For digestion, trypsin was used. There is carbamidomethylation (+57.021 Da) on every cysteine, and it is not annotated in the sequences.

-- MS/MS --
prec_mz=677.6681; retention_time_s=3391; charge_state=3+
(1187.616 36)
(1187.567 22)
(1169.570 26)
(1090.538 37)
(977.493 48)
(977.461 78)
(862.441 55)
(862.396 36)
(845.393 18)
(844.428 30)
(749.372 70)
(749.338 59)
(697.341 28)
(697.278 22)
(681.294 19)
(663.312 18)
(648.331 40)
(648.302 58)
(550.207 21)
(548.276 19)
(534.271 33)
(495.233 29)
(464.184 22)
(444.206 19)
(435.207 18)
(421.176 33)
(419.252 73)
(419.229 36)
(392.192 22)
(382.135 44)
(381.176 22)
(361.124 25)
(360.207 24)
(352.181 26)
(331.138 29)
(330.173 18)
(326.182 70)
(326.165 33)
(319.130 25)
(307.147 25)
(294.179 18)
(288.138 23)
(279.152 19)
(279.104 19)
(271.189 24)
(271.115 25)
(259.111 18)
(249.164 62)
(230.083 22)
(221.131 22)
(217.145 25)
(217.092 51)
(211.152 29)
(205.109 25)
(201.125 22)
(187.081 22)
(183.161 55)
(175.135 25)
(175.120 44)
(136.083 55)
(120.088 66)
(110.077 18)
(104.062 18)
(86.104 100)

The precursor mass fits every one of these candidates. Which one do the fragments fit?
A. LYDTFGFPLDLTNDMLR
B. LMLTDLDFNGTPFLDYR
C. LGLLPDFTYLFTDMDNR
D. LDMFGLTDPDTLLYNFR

Candidate A: LYDTFGFPLDLTNDMLR. How many b and y ions match? 12 for A, 1 for B, 1 for C and 1 for D.

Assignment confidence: secure, 99%
What each peak is: y1 = 175.120, a2 = 249.164, y2-NH3 = 271.189, internal DLT = 330.173, internal NDM = 361.124, b3 = 392.192, y3 = 419.252, internal DTFG = 421.176, internal DLTN = 444.206, y4 = 534.271, y5 = 648.302, b6 = 697.341, y6 = 749.372, y7-H2O = 844.428, y7-NH3 = 845.393, y7 = 862.441, y8 = 977.461, y9 = 1090.538, b10 = 1169.570, y10 = 1187.616